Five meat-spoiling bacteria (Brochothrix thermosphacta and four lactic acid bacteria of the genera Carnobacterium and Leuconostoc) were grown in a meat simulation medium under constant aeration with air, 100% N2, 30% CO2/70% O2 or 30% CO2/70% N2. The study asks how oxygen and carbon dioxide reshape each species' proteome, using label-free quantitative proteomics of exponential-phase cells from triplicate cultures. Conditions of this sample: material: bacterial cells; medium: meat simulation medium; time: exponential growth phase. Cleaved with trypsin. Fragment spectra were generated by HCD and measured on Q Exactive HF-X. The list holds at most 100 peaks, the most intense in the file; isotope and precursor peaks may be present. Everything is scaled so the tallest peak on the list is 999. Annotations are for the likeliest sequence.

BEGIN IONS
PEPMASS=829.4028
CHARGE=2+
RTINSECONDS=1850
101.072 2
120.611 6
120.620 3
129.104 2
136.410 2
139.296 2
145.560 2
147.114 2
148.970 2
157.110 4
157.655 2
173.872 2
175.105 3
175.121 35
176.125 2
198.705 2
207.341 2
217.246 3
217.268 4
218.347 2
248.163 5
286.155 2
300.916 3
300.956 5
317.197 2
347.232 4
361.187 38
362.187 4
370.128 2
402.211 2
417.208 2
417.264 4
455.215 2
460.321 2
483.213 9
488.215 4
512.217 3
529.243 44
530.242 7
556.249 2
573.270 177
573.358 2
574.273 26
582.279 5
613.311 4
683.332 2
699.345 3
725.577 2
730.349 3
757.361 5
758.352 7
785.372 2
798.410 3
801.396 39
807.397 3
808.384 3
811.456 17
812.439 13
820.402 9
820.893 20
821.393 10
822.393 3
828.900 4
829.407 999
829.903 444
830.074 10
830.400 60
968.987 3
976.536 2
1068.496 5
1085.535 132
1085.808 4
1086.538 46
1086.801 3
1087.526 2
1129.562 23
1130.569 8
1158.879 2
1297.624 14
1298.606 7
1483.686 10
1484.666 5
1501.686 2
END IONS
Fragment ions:
mz,ion
175.121,y_1 +R
361.187,y_3 +AD
573.270,y_5 +PD
1129.562,y_11
1501.686,y_15
286.155,b_2 +RE
529.243,b_5 +GAD
699.345,b_7 +AV
1085.535,b_11
1297.624,b_13 +PD
1483.686,b_15 +AD
157.110,y_1-H2O
556.249,y_5-NH3
1298.606,y_13-NH3
1484.666,y_15-NH3
512.217,b_5-NH3
820.402,parent-H2O^2+
820.893,parent-NH3^2+
829.407,parent^2+
176.125,y_1 isotope
362.187,y_3 isotope
530.242,b_5 isotope
574.273,y_5 isotope
821.393,parent-NH3^2+ isotope
829.903,parent^2+ isotope
830.400,parent^2+ 2nd isotope
1086.538,b_11 isotope
1130.569,y_11 isotope
Candidates:
#1 REGADAVVATDPDADR, probability 99%
Formula: C66H108N22O28; Monoisotopic mass: 1656.7703 Da; Explained intensity: 90%; Cleavages seen: 7 of 15; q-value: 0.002; Precursor neutral mass: 1656.791 Da